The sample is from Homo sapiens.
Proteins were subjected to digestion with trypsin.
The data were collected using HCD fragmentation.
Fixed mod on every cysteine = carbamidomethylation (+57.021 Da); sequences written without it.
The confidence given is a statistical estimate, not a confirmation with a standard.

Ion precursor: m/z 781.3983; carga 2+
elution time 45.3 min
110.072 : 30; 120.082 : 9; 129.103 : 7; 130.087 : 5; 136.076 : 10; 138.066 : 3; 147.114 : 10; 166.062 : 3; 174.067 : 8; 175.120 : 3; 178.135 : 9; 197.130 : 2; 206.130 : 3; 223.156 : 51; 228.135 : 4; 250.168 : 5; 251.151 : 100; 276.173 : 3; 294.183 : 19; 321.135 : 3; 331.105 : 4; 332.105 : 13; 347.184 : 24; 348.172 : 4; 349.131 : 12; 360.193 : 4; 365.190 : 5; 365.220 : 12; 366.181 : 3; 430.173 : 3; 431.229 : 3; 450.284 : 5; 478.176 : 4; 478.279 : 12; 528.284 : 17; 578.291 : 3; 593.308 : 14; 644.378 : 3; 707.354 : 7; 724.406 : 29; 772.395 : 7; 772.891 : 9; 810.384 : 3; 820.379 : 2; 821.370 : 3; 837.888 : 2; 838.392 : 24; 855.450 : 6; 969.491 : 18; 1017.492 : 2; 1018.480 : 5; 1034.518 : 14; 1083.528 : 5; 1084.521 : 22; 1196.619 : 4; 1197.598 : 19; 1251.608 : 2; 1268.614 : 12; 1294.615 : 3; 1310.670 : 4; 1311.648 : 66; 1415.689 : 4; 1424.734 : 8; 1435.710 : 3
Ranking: {"HLNIN(deam)NMPVYAFK": "99%"}
Modifications: deamidation on N5; Formula: C72H108N18O19S; Theoretical neutral mass: 1560.7759 Da; Explained intensity: 84%; Bonds covered: 11 of 12; Taxon: Homo sapiens; Observed mass: 1560.782 Da
Fragment assignments: 251.151 = b2; 1311.648 = y11; 223.156 = a2; 110.072 = imm H; 724.406 = y6; 347.184 = b3-H2O; 838.392 = b7; 1084.521 = y9; 1197.598 = y10; 294.183 = y2; 969.491 = y8; 528.284 = y4; 593.308 = b5; 1034.518 = b9; 478.279 = b4; 365.220 = y3; 1268.614 = b11; 136.076 = imm Y; 147.114 = y1; 120.082 = imm F; 772.891 = precursor-NH3²⁺; 1424.734 = y12; 129.103 = y1-H2O; 772.395 = precursor-H2O²⁺; 707.354 = b6; 855.450 = y7; 450.284 = a4; 130.087 = y1-NH3; 228.135 = int. LN; 360.193 = int. PVY; 1415.689 = b12; 348.172 = b3-NH3; 276.173 = y2-H2O; 1294.615 = y11-NH3; 431.229 = int. PVYA; 821.370 = b7-NH3; 1017.492 = b9-NH3; 820.379 = b7-H2O; 197.130 = int. PV